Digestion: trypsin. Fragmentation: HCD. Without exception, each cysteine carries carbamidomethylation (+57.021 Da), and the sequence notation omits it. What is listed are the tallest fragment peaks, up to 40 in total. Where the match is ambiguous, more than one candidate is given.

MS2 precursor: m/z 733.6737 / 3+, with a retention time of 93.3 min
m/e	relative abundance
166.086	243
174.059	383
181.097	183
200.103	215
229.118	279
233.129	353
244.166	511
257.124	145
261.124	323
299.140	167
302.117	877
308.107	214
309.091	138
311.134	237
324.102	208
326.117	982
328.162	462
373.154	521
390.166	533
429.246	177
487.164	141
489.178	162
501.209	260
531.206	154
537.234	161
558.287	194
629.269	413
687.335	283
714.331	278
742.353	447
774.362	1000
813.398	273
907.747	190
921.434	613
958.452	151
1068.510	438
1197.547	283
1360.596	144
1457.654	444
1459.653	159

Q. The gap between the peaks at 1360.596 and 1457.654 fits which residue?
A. Peak-to-peak difference 97.058; matches proline (P), residue mass 97.053.

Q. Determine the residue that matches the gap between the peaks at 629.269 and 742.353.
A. The spacing comes out at 113.084. That corresponds to leucine or isoleucine (L/I), residue mass 113.084.

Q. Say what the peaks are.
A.
174.059,b(1)
200.103,internal QA
233.129,internal PY-CO
244.166,y(2)
257.124,internal QQ
261.124,internal PY
302.117,b(2)
328.162,internal QAQ
373.154,b(3)
390.166,internal PYE
429.246,y(4)
501.209,b(4)
537.234,internal PYEF
558.287,y(5)
629.269,b(5)
687.335,y(6)
742.353,b(6)
774.362,y(7)
921.434,y(8)
1068.510,y(9)
1197.547,y(10)
1360.596,y(11)
1457.654,y(12)

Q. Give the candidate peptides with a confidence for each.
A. {"(ac)-MQAQQLPYEFFSEENAPK": 0.99}

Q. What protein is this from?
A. Son of sevenless homolog 1 (SOS1, Q07889), residues 1 to 18.

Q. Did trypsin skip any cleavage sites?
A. Missed sites: 0.

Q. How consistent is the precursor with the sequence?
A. The computed m/z is 733.6736; the error is therefore +0.1 ppm.